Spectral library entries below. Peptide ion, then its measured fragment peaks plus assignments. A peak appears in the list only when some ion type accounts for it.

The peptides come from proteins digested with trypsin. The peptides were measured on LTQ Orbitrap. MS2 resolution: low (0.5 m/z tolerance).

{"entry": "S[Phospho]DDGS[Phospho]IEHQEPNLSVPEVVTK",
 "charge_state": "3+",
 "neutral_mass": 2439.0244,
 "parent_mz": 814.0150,
 "m_z": [347.3, 446.5, 581.0, 583.3, 592.0, 672.4, 673.5, 686.3, 720.4, 742.9, 791.8, 853.5, 858.6, 859.5, 876.1, 884.8, 971.6, 972.6, 993.7, 1001.4, 1080.0, 1097.1, 1129.4, 1160.4, 1161.4, 1182.7, 1258.4, 1259.4],
 "relInt": [279, 398, 397, 1072, 7583, 10000, 1903, 1952, 1573, 3755, 1797, 358, 4429, 1169, 3696, 1517, 1005, 356, 257, 308, 1059, 568, 264, 2278, 639, 616, 3552, 1209],
 "annotation": ["y3", "y4", "b10-H3PO4++", "y11-H2O++ or y11-NH3++", "y11++", "y6", "y6 isotope", "b12-H3PO4++", "y13++ or y19+++", "b13-H3PO4++", "b13++", "y15++", "y8", "y8 isotope", "b15-H2O++", "b15++ or b16-H3PO4++", "y9", "y9 isotope", "y17++", "b8", "y19++", "b19++", "b9", "b10-H3PO4", "b10-H3PO4 isotope", "y11", "b10", "b10 isotope"]}
Chance of being right: 99%